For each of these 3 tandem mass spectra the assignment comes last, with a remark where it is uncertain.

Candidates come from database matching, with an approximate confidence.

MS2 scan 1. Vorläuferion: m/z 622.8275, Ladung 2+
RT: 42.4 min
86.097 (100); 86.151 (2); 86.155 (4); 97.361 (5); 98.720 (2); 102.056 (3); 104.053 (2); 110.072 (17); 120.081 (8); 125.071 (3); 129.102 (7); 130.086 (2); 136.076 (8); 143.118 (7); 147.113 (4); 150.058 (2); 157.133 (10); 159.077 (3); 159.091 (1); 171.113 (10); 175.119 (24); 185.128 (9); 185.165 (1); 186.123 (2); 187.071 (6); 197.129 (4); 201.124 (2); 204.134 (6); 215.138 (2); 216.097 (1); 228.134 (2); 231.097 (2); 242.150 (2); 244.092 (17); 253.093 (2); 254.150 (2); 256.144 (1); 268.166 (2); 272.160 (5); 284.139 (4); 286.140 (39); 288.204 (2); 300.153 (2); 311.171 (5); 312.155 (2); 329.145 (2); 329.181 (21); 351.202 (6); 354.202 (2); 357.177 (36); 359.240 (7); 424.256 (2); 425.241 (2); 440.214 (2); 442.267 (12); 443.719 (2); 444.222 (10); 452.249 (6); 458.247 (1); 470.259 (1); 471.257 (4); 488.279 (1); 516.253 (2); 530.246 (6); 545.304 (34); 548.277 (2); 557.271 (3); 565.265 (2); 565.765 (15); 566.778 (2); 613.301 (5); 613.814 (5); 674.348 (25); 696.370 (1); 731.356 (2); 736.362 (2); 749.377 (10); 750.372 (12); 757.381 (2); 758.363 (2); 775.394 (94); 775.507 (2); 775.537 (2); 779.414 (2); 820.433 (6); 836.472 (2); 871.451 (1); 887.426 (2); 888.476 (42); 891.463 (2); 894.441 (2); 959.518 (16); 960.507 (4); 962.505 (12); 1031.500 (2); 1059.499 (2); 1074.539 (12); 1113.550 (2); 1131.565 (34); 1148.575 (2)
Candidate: IGDALTEGEALR, 99%
Elemental formula: C52H89N15O20; Precursor error: -0.3 ppm; Matched intensity: 71%; Bond coverage: 11 of 11; Precursor neutral mass: 1243.640 Da
Ion assignments:
y1: 175.119
y2: 288.204
y3: 359.240
y4: 488.279
y5: 545.304
y6: 674.348
y7: 775.394
y8: 888.476
y9: 959.518
y10: 1074.539
y11: 1131.565
b2: 171.113
b3: 286.140
b4: 357.177
b5: 470.259
b8: 757.381
y4-NH3: 471.257
y7-NH3: 758.363
y8-NH3: 871.451
y11-H2O: 1113.550
b5-H2O: 452.249
a2: 143.118
a4: 329.181
a5: 442.267
int AL-CO: 157.133
int DA-CO: 159.077
int AL: 185.128
int DA: 187.071
int LT-H2O: 197.129
int LT: 215.138
int TE: 231.097
int GDA: 244.092
int DAL: 300.153
imm L/I: 86.097
imm E: 102.056

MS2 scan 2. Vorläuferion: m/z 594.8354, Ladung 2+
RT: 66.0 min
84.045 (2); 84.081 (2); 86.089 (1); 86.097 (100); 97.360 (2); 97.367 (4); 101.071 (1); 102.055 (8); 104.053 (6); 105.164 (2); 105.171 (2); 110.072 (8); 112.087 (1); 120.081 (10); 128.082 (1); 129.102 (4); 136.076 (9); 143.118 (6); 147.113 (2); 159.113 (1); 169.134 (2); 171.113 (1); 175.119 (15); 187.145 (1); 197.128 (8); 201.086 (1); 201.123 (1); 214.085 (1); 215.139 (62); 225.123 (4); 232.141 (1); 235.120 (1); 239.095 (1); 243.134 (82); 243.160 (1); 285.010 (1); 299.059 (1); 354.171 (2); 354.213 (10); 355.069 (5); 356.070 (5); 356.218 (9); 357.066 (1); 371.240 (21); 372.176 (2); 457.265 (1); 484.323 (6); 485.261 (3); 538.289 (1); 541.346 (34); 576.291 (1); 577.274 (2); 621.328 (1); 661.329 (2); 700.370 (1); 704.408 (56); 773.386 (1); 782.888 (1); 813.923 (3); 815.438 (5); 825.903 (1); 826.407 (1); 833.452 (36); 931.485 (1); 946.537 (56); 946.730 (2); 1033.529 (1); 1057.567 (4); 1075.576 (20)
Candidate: IELEYGLPVR, 50%; alternatively IELEYGIPVR, 50%
The sequence fits with Ile and with Leu.
Precursor neutral mass: 1187.656 Da
Ion assignments, assuming the first:
y1: 175.119
y3: 371.240
y4: 484.323
y5: 541.346
y6: 704.408
y7: 833.452
y8: 946.537
y9: 1075.576
y9++: 538.289
b2: 243.134
b3: 356.218
b4: 485.261
y3-NH3: 354.213
y7-H2O: 815.438
y9-H2O: 1057.567
b2-H2O: 225.123
a2: 215.139
a4: 457.265
int GL-CO: 143.118
int PV-CO: 169.134
int GL: 171.113
int PV: 197.128
int ELE: 372.176
imm E-H2O: 84.045
imm L/I: 86.097
imm E: 102.055
imm R-NH3: 112.087
imm Y: 136.076

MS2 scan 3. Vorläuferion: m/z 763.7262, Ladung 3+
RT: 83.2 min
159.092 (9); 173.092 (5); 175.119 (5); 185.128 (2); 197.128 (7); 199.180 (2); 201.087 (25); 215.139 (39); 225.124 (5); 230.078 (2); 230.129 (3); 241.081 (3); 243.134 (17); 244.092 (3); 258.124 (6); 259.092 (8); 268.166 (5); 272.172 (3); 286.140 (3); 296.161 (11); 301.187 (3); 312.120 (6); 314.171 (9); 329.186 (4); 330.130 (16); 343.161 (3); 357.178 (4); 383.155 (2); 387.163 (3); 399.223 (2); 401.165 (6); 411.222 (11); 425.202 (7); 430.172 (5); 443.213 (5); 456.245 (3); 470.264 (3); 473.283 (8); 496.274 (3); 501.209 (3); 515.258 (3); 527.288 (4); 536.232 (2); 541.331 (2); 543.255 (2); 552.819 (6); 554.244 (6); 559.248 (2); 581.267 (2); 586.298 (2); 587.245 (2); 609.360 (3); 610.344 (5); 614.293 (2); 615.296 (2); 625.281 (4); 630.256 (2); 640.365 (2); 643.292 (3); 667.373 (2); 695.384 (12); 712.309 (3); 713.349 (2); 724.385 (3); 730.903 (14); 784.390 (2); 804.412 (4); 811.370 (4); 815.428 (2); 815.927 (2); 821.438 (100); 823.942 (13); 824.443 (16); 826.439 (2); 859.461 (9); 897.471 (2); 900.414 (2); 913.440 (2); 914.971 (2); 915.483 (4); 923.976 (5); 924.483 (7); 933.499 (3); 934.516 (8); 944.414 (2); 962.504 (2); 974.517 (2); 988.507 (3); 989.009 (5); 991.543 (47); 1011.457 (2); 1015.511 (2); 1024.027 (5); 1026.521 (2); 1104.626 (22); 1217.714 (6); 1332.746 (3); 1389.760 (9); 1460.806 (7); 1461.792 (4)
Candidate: ELAEEAWAGDIIGIPNHGQLR, 99%
Elemental formula: C101H157N29O32; Precursor error: +0.8 ppm; Matched intensity: 85%; Bond coverage: 17 of 20; Precursor neutral mass: 2288.157 Da
Ion assignments:
y1: 175.119
y4: 473.283
y5: 610.344
y6: 724.385
y7: 821.438
y7++: 411.222
y8: 934.516
y9: 991.543
y9++: 496.274
y10: 1104.626
y10++: 552.819
y11: 1217.714
y11++: 609.360
y12: 1332.746
y13: 1389.760
y13++: 695.384
y14: 1460.806
y14++: 730.903
y15++: 823.942
y16++: 859.461
y17++: 923.976
y18++: 988.507
y19++: 1024.027
b2: 243.134
b3: 314.171
b4: 443.213
b6: 643.292
b8: 900.414
y7-NH3: 804.412
y9-NH3: 974.517
y15-NH3++: 815.428
y17-H2O++: 914.971
y19-NH3++: 1015.511
b2-H2O: 225.124
b3-H2O: 296.161
b4-H2O: 425.202
b5-H2O: 554.244
b6-H2O: 625.281
b7-H2O: 811.370
a2: 215.139
a6: 615.296
int AE-CO: 173.092
int LA: 185.128
int AE: 201.087
int AW-CO: 230.129
int EE-H2O: 241.081
int AGD: 244.092
int AW: 258.124
int EE: 259.092
int GIP: 268.166
int GDI: 286.140
int AEE-H2O: 312.120
int AEE: 330.130
int AGDI: 357.178
int GDII: 399.223
int AEEA: 401.165
int WAGD: 430.172
imm W: 159.092
y15-NH3++ iso1: 815.927
y15++ iso1: 824.443
y17++ iso1: 924.483
y18++ iso1: 989.009

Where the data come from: The origin of the sample is Paracoccus denitrificans SD1. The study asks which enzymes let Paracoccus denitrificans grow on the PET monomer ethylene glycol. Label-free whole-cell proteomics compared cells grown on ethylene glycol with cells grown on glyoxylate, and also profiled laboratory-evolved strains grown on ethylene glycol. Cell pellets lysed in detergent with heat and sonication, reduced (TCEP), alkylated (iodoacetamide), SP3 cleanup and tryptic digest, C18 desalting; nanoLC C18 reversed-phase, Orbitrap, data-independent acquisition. Experimental condition: material: cells. Proteins were subjected to digestion with trypsin. Run on Orbitrap Exploris 480, fragmented with HCD.